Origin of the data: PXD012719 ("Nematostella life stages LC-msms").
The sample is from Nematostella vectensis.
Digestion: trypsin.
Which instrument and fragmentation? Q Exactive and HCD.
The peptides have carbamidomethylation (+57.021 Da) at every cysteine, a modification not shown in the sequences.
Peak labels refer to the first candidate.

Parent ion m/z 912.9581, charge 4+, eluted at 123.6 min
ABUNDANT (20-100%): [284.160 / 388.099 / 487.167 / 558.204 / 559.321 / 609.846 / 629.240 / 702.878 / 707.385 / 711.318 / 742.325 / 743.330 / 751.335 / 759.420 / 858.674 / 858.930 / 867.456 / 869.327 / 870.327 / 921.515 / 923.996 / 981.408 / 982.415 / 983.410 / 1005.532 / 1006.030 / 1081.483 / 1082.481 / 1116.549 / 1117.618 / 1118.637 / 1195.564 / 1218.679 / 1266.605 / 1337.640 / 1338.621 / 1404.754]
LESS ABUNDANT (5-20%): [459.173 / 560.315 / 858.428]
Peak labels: {"560.315": "y4", "707.385": "y5 +F", "921.515": "y7 +TI", "559.321": "y9++ +PV", "1218.679": "y10 +T", "609.846": "y10++", "1404.754": "y12 +GE", "702.878": "y12++", "759.420": "y13++ +I", "867.456": "y15++ +SE", "923.996": "y16++ +L", "1005.532": "y17++ +Y", "1116.549": "y29+++", "1266.605": "b23++", "284.160": "b3-H2O", "1006.030": "y17++ iso1"}
Possible peptides: {"VTTPTTEDLGHCDLVYLSEIGETPVTIFKQER": 0.90}
PTMs: only the fixed ones
Chemical formula: C160H254N40O55S
Error: +0.1 ppm
Bond coverage: 11 of 31
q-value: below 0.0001
Taxon: Nematostella vectensis
Stretches of unproven order: V1-T3, P4-V15, S18-E19, G21-E22, P24-V25, T26-I27, K29-R32